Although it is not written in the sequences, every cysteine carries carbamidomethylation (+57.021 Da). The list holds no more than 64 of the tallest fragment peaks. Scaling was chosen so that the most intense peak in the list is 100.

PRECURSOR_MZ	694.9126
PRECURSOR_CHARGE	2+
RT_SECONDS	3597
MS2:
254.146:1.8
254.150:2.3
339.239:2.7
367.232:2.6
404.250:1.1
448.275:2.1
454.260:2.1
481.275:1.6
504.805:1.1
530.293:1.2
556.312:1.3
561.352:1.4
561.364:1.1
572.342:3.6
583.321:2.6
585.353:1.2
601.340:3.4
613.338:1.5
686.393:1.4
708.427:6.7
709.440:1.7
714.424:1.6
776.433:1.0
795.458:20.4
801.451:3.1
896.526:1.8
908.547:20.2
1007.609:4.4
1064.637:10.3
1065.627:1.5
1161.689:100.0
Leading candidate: NIPGVISFLSLTK
Probability: 0.99
Molecular formula: C65H109N15O18
Monoisotopic mass: 1387.8075 Da
Mass error: +2.3 ppm
Matched intensity: 85%
From protein: Transcription termination/antitermination protein NusG (nusG, A0A3M7L621)
Position in protein: 82-94
Residues the ladder does not order: N1-I2, S10-K13
Peak labels:
254.150 → int(PGV)
367.232 → int(IPGV)
448.275 → y4
481.275 → b5
561.364 → y5
572.342 → y11-H2O++
686.393 → p-NH3++
708.427 → y6
795.458 → y7
908.547 → y8
1007.609 → y9
1064.637 → y10
1161.689 → y11

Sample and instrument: Sample origin: Chryseobacterium nematophagum. Sample conditions: material: culture supernatant (secreted proteins); time: overnight culture; extract: TCA precipitation. Proteolysis: trypsin. Acquired on timsTOF HT.